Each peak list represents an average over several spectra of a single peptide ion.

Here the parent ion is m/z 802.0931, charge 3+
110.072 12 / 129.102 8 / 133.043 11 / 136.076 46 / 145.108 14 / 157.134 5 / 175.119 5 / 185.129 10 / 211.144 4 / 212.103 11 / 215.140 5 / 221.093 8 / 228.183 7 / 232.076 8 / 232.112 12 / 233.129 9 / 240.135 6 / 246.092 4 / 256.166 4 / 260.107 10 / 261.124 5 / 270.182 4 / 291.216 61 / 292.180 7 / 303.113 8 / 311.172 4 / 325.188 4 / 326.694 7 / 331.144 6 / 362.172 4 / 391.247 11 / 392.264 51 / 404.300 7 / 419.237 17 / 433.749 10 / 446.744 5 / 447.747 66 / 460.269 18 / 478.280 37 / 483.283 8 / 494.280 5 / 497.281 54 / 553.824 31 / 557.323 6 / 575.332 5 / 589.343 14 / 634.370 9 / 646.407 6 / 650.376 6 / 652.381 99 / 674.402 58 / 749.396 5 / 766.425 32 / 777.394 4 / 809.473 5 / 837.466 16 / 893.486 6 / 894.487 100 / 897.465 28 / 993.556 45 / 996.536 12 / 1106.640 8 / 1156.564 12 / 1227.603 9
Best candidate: [iTRAQ4plex]-FVSPVYGVLAAC[Carbamidomethyl]VMNPYTK[iTRAQ4plex]
Probability correct: 0.99
Close rivals: -
PTMs: an iTRAQ 4-plex tag on the N-terminus, carbamidomethylation on C12 and an iTRAQ 4-plex tag on K19; Explained intensity: 76%; Bond coverage: 17 of 18
Fragment ions: imm. C(cam) (133.043), imm. Y (136.076), intact tag (145.108), internal LA-CO (157.134), internal LA (185.129), internal NP (212.103), internal YG (221.093), internal AC[Carbamidomethyl] (232.076), internal C[Carbamidomethyl]V-CO (232.112), internal PY-CO (233.129), internal MN (246.092), internal LAA (256.166), internal C[Carbamidomethyl]V (260.107), internal PY (261.124), internal GVL (270.182), y1 (291.216), b1 (292.180), internal AAC[Carbamidomethyl] (303.113), y4(2+) (326.694), internal AC[Carbamidomethyl]V (331.144), internal PYT (362.172), b2 (391.247), y2 (392.264), internal VYGV (419.237), b3-H2O (460.269), b3 (478.280), b4-H2O (557.323), b4 (575.332), y4-H2O (634.370), a5 (646.407), y4 (652.381), b5 (674.402), y5-NH3 (749.396), y5 (766.425), a6 (809.473), b6 (837.466), b7 (894.487), y6 (897.465), b8 (993.556), y7 (996.536), b9 (1106.640), y8 (1156.564), y9 (1227.603)

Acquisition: The sample derives from Plasmodium falciparum. How were the ions fragmented? By HCD.